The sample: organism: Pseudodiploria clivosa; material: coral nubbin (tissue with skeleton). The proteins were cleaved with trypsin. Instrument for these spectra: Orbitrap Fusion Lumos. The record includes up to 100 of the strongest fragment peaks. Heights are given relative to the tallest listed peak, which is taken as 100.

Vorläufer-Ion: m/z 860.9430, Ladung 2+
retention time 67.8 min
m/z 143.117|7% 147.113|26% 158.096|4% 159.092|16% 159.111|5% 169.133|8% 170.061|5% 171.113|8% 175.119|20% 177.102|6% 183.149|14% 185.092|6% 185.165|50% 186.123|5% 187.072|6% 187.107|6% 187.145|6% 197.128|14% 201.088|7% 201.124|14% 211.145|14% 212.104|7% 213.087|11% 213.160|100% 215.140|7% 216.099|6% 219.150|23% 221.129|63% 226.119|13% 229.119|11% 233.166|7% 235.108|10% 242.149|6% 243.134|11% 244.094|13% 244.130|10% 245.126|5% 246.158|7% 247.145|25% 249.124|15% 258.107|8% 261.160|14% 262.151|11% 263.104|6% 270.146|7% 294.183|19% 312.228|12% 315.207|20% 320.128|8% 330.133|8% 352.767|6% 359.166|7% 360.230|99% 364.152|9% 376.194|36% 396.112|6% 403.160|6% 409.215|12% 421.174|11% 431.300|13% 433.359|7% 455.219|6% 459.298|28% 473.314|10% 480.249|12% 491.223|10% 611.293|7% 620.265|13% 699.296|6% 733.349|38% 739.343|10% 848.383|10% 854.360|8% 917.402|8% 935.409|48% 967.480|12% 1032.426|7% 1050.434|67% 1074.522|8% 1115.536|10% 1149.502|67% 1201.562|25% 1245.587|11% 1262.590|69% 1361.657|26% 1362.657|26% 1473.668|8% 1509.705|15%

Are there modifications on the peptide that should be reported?
No reportable modification.

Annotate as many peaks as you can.
y1 (175.12), a2 (185.17), internal VE-CO (201.12), b2 (213.16), internal FV-CO (219.15), internal VE (229.12), internal LF-CO (233.17), y2-NH3 (245.13), internal FV (247.15), internal LF (261.16), y2 (262.15), internal VLV (312.23), y3-NH3 (359.17), b3 (360.23), y3 (376.19), a4 (431.30), b4 (459.30), internal LFVL (473.31), y4 (491.22), y5 (620.27), y8-H2O (917.40), y8 (935.41), y9-H2O (1032.43), y9 (1050.43), y10 (1149.50), y11 (1262.59), y12 (1361.66), y12 13C (1362.66)

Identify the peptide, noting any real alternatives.
VLFVLVDTDVEDNSR (0.99)

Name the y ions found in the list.
y1, y2, y3, y4, y5, y8, y9, y10, y11 and y12.

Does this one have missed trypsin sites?
Zero missed sites.

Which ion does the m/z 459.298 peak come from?
The peak at m/z 459.298 comes from b4, that is, the first 4 residues (VLFV), charge 1+.

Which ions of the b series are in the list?
b2, b3 and b4.